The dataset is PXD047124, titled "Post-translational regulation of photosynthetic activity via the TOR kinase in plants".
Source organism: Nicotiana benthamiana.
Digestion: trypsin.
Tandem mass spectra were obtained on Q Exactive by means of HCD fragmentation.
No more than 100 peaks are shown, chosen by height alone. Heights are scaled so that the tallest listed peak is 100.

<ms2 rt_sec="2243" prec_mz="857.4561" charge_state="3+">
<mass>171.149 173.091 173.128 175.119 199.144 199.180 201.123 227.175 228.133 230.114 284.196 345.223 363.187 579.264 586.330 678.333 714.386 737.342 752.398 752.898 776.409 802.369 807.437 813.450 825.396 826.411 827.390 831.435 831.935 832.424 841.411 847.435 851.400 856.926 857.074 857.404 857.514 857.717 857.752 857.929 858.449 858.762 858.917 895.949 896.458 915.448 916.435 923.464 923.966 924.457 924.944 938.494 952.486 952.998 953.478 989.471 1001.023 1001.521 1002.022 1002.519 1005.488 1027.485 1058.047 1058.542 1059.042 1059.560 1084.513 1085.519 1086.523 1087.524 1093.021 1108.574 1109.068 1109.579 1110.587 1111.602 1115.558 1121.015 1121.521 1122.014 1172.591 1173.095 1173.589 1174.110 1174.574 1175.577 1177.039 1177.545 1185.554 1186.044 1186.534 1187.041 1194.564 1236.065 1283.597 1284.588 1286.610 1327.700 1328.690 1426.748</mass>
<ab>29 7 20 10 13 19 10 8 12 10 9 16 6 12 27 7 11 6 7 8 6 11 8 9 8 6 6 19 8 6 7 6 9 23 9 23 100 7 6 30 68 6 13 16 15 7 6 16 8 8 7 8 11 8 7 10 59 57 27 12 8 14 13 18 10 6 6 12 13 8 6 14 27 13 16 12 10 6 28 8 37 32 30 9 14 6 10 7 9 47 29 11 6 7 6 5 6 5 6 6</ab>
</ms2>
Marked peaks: y1 +R 175.119; y3 +IG 345.223; y7 807.437; y14 2+ 752.398; y16 2+ +SA 831.435; y17 2+ +E 895.949; y18 2+ +L 952.486; y19 2+ +P 1001.023; y20 2+ +N 1058.047; y21 2+ +T 1108.574; y23 2+ +GA 1172.591; b2 +II 227.175; b3 +G 284.196; a2 199.180; internal-GAT 230.114; y14 2+ iso1 752.898; y16 2+ iso1 831.935; y17 2+ iso1 896.458; y19 2+ iso1 1001.521; y19 2+ iso2 1002.022; y19 2+ iso3 1002.519; y20 2+ iso1 1058.542; y20 2+ iso2 1059.042; y21 2+ iso1 1109.068; y21 2+ iso2 1109.579; y23 2+ iso1 1173.095; y23 2+ iso2 1173.589
Suggested sequence: IIGATNPLESAPGTIRGDYAIDIGR (prob. 99%)
Modified residues: none; Chemical formula: C112H184N32O37; Calculated mass: 2569.3500 Da; Matched intensity: 35%